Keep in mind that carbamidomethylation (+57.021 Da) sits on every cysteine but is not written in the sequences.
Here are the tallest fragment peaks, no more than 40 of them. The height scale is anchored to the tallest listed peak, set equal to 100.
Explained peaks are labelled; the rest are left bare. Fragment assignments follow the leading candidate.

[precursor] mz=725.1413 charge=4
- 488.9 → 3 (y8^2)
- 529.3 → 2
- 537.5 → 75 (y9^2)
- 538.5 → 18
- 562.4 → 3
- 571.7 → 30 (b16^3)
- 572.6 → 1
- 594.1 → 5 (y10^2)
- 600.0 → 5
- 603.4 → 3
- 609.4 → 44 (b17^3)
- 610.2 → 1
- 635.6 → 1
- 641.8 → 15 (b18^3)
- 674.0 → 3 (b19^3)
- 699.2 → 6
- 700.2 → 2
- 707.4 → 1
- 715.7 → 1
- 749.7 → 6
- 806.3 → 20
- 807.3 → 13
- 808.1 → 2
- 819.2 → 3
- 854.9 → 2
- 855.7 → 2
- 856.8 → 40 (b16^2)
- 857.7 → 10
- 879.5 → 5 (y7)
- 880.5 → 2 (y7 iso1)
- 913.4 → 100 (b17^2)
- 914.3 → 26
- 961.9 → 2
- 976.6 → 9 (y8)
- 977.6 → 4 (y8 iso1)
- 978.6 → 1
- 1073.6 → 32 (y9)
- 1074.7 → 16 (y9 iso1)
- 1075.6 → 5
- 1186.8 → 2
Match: TISKPKGSVRAPQVYVLPPPEEEM(+15.99)TK
How sure: 60%
Alternative assignments: something else, 40%
Observed mass: 2896.536 Da

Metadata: The biological source of the sample is Chlamydomonas reinhardtii. The study asks how light perception leads to photoprotective qE responses in Chlamydomonas reinhardtii and shows that CONSTANS and NF-Y transcription factors form a complex regulated by the SPA1/COP1 E3 ubiquitin ligase. This single run is a gel band from an anti-FLAG co-immunoprecipitation of NF-YB–Venus–3xFLAG from a complemented nfyb-1 strain after high-light treatment, used to identify interacting partners such as NF-YC. The sample: material: cells; extract: anti-FLAG co-immunoprecipitate, gel band, in-gel trypsin digest. Proteins were subjected to digestion with trypsin. Mass spectrometer LTQ Orbitrap, fragmentation CID. Fragment masses are of low resolution, good to about 0.5 m/z.